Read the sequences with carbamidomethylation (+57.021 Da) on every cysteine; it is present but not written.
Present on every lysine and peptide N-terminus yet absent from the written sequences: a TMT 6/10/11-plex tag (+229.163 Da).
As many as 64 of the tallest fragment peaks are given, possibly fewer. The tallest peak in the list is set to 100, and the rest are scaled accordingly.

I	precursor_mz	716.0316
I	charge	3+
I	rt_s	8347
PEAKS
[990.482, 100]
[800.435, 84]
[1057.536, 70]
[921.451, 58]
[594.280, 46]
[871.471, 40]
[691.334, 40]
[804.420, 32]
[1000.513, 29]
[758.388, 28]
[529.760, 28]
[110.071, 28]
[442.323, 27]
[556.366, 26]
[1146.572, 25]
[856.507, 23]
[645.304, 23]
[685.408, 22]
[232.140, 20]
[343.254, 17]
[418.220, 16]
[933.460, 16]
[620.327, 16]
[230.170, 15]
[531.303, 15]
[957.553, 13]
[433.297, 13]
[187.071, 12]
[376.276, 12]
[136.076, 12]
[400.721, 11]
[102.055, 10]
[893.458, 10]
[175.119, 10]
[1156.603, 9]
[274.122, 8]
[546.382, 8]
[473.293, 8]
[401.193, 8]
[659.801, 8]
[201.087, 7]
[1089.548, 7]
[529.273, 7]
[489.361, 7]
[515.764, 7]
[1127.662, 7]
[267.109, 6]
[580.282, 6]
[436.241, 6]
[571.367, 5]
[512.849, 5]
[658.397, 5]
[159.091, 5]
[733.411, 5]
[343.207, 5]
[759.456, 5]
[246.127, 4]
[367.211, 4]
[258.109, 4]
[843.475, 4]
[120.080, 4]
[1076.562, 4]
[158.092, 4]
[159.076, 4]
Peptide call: LVNEDAEGVGEICLWGR, probability 0.99
Molecular formula: C90[13C]4H149N24[15N]O30S; Calculated monoisotopic mass: 2145.0727 Da; Explained intensity: 61%; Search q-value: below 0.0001; Precursor neutral mass: 2145.073 Da
Peak assignments:
102.055 → Imm-E
158.092 → y1-NH3+
159.076 → internal DA-CO
159.091 → Imm-W
175.119 → y1+
187.071 → internal DA
201.087 → internal AE
230.170 → intact tag
232.140 → y2+
246.127 → internal IC-CO
258.109 → internal AEG
274.122 → internal IC
343.254 → b1+
401.193 → y3-NH3+
418.220 → y3+
442.323 → b2+
531.303 → y4+
556.366 → b3+
685.408 → b4+
691.334 → y5+
800.435 → b5+
804.420 → y6+
843.475 → a6+
871.471 → b6+
933.460 → y7+
990.482 → y8+
1000.513 → b7+
1057.536 → b8+
1089.548 → y9+
1146.572 → y10+
1156.603 → b9+

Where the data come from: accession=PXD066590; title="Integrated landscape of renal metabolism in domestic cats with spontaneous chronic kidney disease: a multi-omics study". Taxonomy: Felis catus. Recorded for this sample: material: kidney medulla. The peptides come from proteins digested with trypsin. For these measurements the instrument was Orbitrap Fusion Lumos.